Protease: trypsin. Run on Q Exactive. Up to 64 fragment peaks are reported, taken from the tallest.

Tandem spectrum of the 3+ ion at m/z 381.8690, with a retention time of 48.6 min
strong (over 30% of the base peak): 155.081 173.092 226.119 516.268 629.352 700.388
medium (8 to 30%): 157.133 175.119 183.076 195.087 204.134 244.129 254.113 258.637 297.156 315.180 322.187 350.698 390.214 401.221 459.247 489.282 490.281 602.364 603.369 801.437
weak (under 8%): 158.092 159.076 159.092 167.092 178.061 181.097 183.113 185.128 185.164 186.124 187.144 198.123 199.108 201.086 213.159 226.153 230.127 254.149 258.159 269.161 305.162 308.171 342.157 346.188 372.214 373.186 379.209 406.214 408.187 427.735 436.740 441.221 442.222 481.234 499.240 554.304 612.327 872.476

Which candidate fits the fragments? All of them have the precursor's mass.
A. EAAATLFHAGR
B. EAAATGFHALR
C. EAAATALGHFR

The answer is C.

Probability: 0.99
Matched peaks: internal AL-CO = 157.133, y1-NH3 = 158.092, internal GH-CO = 167.092, a2 = 173.092, y1 = 175.119, b2-H2O = 183.076, internal AL = 185.128, internal GH = 195.087, b2 = 201.086, y3^2+ = 230.127, a3 = 244.129, b3-H2O = 254.113, y4^2+ = 258.637, y2-NH3 = 305.162, internal LGH = 308.171, y5^2+ = 315.180, y2 = 322.187, internal GHF = 342.157, y6^2+ = 350.698, internal ALGH = 379.209, y7^2+ = 401.221, y8-H2O^2+ = 427.735, y8^2+ = 436.740, y3-NH3 = 442.222, y3 = 459.247, y4-NH3 = 499.240, y4 = 516.268, y5-NH3 = 612.327, y5 = 629.352, y6 = 700.388, y7 = 801.437, y8 = 872.476